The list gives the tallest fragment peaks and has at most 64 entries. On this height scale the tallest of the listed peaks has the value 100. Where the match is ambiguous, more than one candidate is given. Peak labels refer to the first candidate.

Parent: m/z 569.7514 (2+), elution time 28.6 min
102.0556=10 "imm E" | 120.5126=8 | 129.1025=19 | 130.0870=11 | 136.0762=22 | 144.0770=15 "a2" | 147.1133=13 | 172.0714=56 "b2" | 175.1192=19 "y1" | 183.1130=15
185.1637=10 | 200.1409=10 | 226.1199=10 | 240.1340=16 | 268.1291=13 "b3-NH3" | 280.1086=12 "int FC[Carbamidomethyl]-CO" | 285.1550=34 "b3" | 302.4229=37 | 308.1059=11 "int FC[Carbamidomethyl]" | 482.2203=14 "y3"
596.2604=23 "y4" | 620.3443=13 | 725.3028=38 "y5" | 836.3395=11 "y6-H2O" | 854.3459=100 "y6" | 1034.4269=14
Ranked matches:
1) NGLEENFC[Carbamidomethyl]R | 99%
Chemical formula: C46H71N15O17S; Precursor error: +0.8 ppm; Matched intensity: 64%; Bond coverage: 6 of 8; Measured neutral mass: 1137.488 Da; Residues the ladder does not order: N1-G2, F7-C8

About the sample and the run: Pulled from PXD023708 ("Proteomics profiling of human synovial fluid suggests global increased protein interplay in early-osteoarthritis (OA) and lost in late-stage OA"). Source organism: Homo sapiens. Recorded for this sample: material: synovial fluid; clinical group: knee osteoarthritis. Proteins were subjected to digestion with trypsin. Acquired on Q Exactive HF-X with HCD.